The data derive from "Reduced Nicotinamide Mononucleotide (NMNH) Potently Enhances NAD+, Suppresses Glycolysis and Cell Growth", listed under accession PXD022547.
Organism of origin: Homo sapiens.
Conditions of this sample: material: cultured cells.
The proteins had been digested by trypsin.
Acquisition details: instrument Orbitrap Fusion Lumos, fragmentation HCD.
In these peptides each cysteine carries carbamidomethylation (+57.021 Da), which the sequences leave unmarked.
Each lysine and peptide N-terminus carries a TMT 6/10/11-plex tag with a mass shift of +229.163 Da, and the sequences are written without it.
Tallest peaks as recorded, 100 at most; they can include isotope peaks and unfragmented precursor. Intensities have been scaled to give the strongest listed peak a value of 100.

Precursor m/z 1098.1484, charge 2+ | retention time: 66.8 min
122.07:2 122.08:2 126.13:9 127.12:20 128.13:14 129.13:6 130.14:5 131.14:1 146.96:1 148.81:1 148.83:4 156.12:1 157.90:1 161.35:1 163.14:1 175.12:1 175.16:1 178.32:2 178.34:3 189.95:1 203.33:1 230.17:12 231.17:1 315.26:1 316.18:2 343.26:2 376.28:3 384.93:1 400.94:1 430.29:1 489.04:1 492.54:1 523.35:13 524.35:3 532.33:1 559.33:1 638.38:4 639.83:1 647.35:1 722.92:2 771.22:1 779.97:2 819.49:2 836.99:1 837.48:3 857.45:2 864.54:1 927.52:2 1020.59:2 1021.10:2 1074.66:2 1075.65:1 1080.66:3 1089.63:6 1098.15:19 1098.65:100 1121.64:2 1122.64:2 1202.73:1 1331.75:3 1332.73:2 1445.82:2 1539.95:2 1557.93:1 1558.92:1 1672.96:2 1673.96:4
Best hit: ISESAKQELIDFK (confident)
Mods: only the fixed ones
Chemical formula: C91[13C]12H170N19[15N]3O29
Calculated monoisotopic mass: 2194.2818 Da
Error: +0.2 ppm
Intensity explained: 48%
Source protein: Sorting nexin-6 (SNX6, Q9UNH7)
Protein positions: 354-366
Order not shown by the fragments: S4-K6
Ions assigned:
reporter ion	126.13
reporter ion	127.12
reporter ion	128.13
reporter ion	129.13
reporter ion	130.14
reporter ion	131.14
whole tag	230.17
whole tag isotope	231.17
a1	315.26
b1	343.26
y1	376.28
b2	430.29
y2	523.35
y2 isotope	524.35
b3	559.33
y3	638.38
b9++	722.92
b11++	836.99
y5	864.54
b6	1074.66
parent-NH3++	1089.63
parent++	1098.15
y7	1121.64
y7 isotope	1122.64
b7	1202.73
b8	1331.75
b10	1557.93
b10 isotope	1558.92
b11	1672.96
b11 isotope	1673.96